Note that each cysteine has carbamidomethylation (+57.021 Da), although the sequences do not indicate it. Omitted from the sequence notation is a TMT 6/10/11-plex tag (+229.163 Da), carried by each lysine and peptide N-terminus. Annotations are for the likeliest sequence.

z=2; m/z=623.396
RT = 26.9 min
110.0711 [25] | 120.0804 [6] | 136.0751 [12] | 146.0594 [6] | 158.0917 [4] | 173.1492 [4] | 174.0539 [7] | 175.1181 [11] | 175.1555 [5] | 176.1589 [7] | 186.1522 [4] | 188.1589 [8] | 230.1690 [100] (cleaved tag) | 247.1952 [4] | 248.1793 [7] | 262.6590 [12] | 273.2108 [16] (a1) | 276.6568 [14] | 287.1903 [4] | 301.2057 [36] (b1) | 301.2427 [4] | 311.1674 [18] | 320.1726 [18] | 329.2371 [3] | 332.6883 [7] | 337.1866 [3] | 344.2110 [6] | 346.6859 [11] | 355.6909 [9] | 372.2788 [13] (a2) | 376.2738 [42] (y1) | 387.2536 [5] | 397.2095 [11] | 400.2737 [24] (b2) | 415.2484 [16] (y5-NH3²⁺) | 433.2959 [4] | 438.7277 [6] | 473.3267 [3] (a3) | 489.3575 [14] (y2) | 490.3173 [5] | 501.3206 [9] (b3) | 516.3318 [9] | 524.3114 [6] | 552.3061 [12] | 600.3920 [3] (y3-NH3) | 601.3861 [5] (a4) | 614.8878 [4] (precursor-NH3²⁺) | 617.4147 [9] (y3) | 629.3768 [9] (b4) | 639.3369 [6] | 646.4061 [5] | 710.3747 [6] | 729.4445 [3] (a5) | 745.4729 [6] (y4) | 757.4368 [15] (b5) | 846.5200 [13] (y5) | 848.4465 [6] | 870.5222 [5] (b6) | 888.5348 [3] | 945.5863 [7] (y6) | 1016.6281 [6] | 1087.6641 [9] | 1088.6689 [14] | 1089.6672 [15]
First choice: AVTQQIK [0.99]
Theoretical neutral mass: 1244.7858 Da; Share of listed intensity explained: 50%; Bond coverage: 6 of 6; Residues the ladder does not order: none

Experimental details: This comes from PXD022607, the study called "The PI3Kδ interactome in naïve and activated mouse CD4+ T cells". The sample analysed here came from Mus musculus. Cleaved with trypsin. These are HCD spectra acquired on Q Exactive Plus.